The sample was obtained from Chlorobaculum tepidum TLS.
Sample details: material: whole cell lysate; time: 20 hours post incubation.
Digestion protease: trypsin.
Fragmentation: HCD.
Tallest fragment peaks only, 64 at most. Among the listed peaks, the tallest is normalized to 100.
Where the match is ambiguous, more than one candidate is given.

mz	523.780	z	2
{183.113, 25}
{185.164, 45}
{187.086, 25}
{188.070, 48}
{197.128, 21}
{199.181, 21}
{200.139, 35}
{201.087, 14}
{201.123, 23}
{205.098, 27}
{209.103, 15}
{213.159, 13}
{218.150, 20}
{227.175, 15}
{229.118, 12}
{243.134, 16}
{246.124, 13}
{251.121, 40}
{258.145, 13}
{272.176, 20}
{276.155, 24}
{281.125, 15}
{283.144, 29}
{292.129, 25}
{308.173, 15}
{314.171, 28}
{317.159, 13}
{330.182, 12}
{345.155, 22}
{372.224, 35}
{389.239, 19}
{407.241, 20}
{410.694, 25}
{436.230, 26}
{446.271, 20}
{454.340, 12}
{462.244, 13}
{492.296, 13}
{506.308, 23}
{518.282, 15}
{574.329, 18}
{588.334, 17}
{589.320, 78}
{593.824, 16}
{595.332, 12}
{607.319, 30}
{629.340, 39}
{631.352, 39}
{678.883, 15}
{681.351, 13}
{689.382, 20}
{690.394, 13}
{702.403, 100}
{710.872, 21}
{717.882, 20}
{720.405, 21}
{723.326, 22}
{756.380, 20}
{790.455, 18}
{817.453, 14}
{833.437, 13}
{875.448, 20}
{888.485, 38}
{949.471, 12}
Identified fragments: 276.155 (y2) | 389.239 (y3) | 518.282 (y4) | 589.320 (y5) | 702.403 (y6) | 888.485 (y7) | 345.155 (b3) | 258.145 (y2-H2O) | 436.230 (y7-NH3++) | 317.159 (a3) | 314.171 (int LAE)
Top candidate: SAWLAEIEK
Estimated probability: 0.99
Explained intensity: 25%
Bonds covered: 6 of 8
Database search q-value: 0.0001
From protein: Acetolactate synthase (ilvB, Q8KER5)
Protein's organism: Chlorobaculum tepidum
Neutral mass: 1045.545 Da
Probably co-isolated: GNGPLDAFVR/2 at m/z 523.28, with 492.296 (y4) | 607.319 (y5) | 720.405 (y6) | 817.453 (y7)